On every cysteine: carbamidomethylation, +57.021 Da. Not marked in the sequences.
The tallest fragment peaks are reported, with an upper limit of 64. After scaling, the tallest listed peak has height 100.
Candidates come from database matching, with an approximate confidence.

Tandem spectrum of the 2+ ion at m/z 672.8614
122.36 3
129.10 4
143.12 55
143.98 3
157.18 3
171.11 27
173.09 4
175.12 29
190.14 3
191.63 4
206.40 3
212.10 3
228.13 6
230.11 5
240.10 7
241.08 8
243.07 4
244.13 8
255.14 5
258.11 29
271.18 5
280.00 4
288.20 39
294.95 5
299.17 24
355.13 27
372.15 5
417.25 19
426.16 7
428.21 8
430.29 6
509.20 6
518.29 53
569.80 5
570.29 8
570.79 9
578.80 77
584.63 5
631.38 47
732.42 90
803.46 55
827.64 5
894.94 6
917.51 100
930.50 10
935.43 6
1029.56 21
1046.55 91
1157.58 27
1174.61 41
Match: (carb)-VRENATLTELR (fairly high)
Modified residues: carbamylation on the N-terminus | Molecular formula: C55H97N19O20 | Theoretical neutral mass: 1343.7157 Da | Error: -5.6 ppm | Intensity explained: 52% | Backbone bonds with an ion: 9 of 10 | Order taken from the database: V1-R2
Fragment assignments: 175.12: y1 | 288.20: y2 | 417.25: y3 | 518.29: y4 | 631.38: y5 | 732.42: y6 | 803.46: y7 | 917.51: y8 | 1046.55: y9 | 271.18: y2-NH3 | 173.09: internal AT

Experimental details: The sample was prepared from Homo sapiens. The method of fragmentation was HCD.